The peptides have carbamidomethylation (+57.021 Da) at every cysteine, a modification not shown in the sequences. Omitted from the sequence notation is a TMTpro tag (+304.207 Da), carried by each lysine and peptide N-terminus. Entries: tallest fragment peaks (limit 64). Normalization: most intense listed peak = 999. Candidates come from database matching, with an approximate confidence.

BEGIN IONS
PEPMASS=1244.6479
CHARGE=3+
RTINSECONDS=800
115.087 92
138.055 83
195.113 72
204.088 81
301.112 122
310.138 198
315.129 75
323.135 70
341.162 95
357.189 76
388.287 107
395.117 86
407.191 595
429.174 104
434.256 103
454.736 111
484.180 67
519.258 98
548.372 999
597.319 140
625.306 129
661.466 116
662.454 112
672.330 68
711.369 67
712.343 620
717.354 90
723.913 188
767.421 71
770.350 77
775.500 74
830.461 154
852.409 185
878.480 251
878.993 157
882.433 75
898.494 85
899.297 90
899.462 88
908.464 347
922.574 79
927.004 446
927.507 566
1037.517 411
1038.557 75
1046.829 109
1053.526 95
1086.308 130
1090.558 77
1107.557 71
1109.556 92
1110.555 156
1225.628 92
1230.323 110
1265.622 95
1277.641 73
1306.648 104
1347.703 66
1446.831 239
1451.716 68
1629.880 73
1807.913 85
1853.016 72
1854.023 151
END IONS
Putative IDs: {"EYDPVEARQ[Deamidated]GQDAIPPPDPGEQIFNLPK via the M+2 peak": 0.35, "EYDPVEARQGQ[Deamidated]DAIPPPDPGEQIFNLPK via the M+2 peak": 0.30, "EYDPVEARQGQDAIPPPDPGEQIFNLPK via the M+3 peak": 0.25}
Either deamidation, or the instrument picked a heavier isotope.
Ions assigned under the best match:
195.113 PP internal
301.112 GQD internal
310.138 PPD internal
315.129 Q[Deamidated]GQ internal
357.189 EAR internal
407.191 PPPD internal
434.256 b(1)
548.372 y(2)
597.319 b(2)
661.466 y(3)
672.330 PGEQIF internal
712.343 b(3)
717.354 b(10)-NH3(2+)
723.913 y(10)(2+)
775.500 y(4)
878.480 y(13)(2+)
908.464 b(5)
922.574 y(5)
927.004 y(14)(2+)
927.507 y(14)(2+)+i
1037.517 b(6)
1090.558 b(7)-H2O
1446.831 y(10)
1853.016 y(14)
1854.023 y(14)+i

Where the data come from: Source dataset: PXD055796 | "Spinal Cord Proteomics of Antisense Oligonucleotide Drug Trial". Organism: Homo sapiens. Digestion of the proteins employed trypsin. Data were collected with HCD fragmentation on Orbitrap Astral.